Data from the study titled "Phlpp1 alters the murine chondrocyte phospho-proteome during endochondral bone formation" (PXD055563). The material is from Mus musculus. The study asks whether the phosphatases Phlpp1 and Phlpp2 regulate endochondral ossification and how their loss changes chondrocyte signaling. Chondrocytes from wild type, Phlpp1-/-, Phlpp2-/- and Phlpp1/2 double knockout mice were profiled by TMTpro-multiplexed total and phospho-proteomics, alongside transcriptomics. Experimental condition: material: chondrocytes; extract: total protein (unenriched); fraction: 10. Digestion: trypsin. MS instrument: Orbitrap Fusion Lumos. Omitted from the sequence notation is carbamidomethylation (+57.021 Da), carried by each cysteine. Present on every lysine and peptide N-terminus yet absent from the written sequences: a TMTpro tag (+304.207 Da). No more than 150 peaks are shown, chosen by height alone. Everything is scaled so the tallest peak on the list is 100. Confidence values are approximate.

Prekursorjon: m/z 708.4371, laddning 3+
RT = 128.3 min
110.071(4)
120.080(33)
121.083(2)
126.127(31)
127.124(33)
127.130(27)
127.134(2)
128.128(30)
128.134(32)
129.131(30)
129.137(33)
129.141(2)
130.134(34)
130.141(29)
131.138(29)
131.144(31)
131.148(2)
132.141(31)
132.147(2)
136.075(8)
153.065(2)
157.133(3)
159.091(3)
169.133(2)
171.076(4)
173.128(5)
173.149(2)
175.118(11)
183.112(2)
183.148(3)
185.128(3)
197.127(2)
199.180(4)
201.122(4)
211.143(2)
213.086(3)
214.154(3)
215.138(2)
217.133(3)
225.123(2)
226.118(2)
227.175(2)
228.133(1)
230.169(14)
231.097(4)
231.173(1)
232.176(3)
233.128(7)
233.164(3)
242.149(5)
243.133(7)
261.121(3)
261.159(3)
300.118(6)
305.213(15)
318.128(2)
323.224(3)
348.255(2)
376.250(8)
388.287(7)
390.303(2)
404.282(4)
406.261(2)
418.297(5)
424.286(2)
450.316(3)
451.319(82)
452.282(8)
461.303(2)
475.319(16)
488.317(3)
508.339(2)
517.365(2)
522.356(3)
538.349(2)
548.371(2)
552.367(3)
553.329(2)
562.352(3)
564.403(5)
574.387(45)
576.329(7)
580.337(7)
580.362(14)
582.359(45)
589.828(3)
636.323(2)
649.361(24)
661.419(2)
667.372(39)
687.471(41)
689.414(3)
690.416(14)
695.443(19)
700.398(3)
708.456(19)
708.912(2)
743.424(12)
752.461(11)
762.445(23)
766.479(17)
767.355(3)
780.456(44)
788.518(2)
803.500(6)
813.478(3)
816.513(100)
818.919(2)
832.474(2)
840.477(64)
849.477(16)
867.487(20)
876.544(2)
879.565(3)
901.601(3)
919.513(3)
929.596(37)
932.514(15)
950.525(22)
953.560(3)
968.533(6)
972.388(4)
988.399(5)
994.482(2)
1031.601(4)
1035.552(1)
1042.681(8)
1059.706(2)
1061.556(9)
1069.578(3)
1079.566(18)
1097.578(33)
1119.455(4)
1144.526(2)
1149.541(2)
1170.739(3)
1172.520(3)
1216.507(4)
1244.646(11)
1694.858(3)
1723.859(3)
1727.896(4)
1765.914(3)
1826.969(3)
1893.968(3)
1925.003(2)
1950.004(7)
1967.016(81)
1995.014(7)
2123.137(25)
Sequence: AVVLELLQIPYEK, 99%
Mods: only the fixed ones | Molecular formula: C88[13C]14H169N17[15N]4O26 | Share of listed intensity explained: 49% | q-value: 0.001 | Protein match: Inositol 1,4,5-trisphosphate-gated calcium channel ITPR1 (Itpr1, P11881) | Organism: Mus musculus | Observed mass: 2122.289 Da | Order not fixed by the main ion series: none
Peak annotations:
| m/z | ion |
|---|---|
| 126.127 | reporter |
| 127.124 | reporter |
| 127.130 | reporter |
| 127.134 | reporter |
| 128.128 | reporter |
| 128.134 | reporter |
| 129.131 | reporter |
| 129.137 | reporter |
| 129.141 | reporter |
| 130.134 | reporter |
| 130.141 | reporter |
| 131.138 | reporter |
| 131.144 | reporter |
| 131.148 | reporter |
| 132.141 | reporter |
| 132.147 | reporter |
| 136.075 | Y immonium |
| 305.213 | cleaved tag |
| 348.255 | a1 |
| 376.250 | b1 |
| 451.319 | y1 |
| 475.319 | b2 |
| 562.352 | y2-18 |
| 574.387 | b3 |
| 580.362 | y2 |
| 687.471 | b4 |
| 743.424 | y3 |
| 788.518 | a5 |
| 816.513 | b5 |
| 840.477 | y4 |
| 901.601 | a6 |
| 929.596 | b6 |
| 953.560 | y5 |
| 1042.681 | b7 |
| 1170.739 | b8 |